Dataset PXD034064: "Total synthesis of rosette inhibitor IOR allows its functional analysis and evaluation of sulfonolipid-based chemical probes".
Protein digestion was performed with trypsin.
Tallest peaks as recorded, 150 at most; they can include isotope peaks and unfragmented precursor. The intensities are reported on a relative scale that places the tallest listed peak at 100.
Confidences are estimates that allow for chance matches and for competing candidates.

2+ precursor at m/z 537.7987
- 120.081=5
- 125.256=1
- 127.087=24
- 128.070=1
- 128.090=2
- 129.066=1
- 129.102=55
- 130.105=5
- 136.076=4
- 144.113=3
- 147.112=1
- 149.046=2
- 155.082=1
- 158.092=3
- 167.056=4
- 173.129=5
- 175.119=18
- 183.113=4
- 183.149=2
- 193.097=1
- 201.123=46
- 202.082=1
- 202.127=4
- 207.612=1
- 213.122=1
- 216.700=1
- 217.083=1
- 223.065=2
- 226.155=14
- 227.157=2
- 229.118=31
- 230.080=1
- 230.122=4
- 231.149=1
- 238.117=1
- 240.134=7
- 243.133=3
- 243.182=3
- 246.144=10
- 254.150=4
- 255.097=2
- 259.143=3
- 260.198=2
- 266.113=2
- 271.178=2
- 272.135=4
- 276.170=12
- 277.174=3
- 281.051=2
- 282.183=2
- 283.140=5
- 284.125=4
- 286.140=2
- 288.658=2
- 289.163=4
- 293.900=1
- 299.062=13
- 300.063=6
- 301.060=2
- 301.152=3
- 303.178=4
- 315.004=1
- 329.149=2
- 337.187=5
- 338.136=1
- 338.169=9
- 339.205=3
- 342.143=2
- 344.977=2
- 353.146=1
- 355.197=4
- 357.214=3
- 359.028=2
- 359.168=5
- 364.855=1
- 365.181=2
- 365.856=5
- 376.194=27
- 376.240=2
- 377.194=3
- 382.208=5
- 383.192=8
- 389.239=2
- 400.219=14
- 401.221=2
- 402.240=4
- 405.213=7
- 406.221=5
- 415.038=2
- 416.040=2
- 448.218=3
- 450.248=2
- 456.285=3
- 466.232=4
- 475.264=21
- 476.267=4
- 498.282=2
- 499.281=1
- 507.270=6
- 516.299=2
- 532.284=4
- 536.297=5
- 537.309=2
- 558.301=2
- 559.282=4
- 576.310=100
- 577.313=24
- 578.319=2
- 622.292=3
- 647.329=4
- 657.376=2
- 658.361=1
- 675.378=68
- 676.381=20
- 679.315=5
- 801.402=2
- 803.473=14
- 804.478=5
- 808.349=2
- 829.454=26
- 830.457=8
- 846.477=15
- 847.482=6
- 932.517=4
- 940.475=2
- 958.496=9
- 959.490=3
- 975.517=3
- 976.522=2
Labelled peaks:
ion	m/z
y1+	175.119
y2+	289.163
y3+	376.194
y4+	475.264
y5+	576.310
y5++	288.658
y6+	675.378
y7+	846.477
y8+	975.517
b2+	229.118
b3+	400.219
y1-NH3+	158.092
y2-NH3+	272.135
y3-NH3+	359.168
y5-H2O+	558.301
y5-NH3+	559.282
y7-NH3+	829.454
y8-NH3+	958.496
b3-H2O+	382.208
b3-NH3+	383.192
a2+	201.123
int SN	202.082
int K[Carbamyl]V-CO	243.182
int K[Carbamyl]V	271.178
int EK[Carbamyl]-H2O	283.140
int EK[Carbamyl]	301.152
a2+ 13C	202.127
b2+ 13C	230.122
y3+ 13C	377.194
b3+ 13C	401.221
y4+ 13C	476.267
y5+ 13C	577.313
y5+ 13C2	578.319
y6+ 13C	676.381
y7-NH3+ 13C	830.457
y7+ 13C	847.482
y8-NH3+ 13C	959.490
y8+ 13C	976.522
Top candidate: VEK[Carbamyl]VTVSNR
Assignment confidence: 90%
Calculated mass: 1073.5829 Da
Matched intensity: 57%
Bond coverage: 8 of 8
Stretches of unproven order: none